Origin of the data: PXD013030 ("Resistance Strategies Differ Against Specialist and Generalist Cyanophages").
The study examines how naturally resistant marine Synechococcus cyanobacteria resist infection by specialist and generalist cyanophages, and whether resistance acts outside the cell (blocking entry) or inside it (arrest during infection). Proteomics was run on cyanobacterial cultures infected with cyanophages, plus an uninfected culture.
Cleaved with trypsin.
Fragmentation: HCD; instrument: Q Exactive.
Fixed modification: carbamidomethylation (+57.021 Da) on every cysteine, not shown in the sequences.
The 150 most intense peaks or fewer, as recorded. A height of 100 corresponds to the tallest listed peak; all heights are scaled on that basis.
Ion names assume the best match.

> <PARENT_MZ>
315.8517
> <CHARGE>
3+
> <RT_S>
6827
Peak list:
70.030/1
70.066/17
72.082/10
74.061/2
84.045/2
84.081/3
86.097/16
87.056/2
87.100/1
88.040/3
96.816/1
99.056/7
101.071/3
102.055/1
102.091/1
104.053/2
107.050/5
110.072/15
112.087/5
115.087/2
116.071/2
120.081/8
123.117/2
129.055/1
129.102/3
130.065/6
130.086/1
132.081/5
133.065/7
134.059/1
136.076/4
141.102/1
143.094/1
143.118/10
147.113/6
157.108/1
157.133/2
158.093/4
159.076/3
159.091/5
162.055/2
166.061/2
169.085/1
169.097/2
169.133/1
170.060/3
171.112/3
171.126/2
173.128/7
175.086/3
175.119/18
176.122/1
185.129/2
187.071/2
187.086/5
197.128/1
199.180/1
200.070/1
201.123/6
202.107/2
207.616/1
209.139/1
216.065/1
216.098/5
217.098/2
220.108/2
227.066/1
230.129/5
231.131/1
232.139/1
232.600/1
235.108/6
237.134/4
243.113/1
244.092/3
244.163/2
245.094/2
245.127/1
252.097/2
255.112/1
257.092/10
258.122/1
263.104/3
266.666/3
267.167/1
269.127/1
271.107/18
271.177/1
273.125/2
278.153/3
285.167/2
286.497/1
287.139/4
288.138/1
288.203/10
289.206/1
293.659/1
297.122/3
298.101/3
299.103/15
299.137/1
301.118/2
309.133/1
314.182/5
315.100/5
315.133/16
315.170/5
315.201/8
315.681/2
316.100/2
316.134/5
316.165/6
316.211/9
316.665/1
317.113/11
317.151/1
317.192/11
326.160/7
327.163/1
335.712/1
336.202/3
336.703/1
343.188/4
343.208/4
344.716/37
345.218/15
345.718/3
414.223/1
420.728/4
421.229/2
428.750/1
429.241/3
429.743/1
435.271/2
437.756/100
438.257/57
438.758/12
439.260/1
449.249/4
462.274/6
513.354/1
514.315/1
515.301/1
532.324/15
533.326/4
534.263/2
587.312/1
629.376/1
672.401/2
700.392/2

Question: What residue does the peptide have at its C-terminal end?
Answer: That is arginine (R).

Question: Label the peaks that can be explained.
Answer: 437.76 = y6²⁺, 438.26 = y6²⁺ 13C, 344.72 = y5²⁺, 175.12 = y1, 70.07 = immonium P, 86.10 = immonium L/I, 532.32 = y4, 345.22 = y5²⁺ 13C, 438.76 = y6²⁺ 13C2, 288.20 = y2, 120.08 = immonium F, 230.13 = a2, 159.09 = immonium W, 112.09 = immonium R-NH3, 533.33 = y4 13C, 158.09 = y1-NH3, 343.19 = int. WR, 429.24 = y6-NH3²⁺, 336.20 = y5-NH3²⁺, 345.72 = y5²⁺ 13C2, 266.67 = y4²⁺, 435.27 = y3, 414.22 = b3, 514.32 = y4-H2O, 245.13 = int. PF, 271.18 = y2-NH3, 87.10 = immonium L/I 13C, 207.62 = b3²⁺, 429.74 = y6-NH3²⁺ 13C, 336.70 = y5-NH3²⁺ 13C, 157.11 = y1-H2O, 515.30 = y4-NH3, 587.31 = int. WRPF, 439.26 = y6²⁺ 13C3, 231.13 = a2 13C, 176.12 = y1 13C, 289.21 = y2 13C, 267.17 = y4²⁺ 13C, 258.12 = b2

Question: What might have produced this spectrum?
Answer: {"AWRPFLR": "confident"}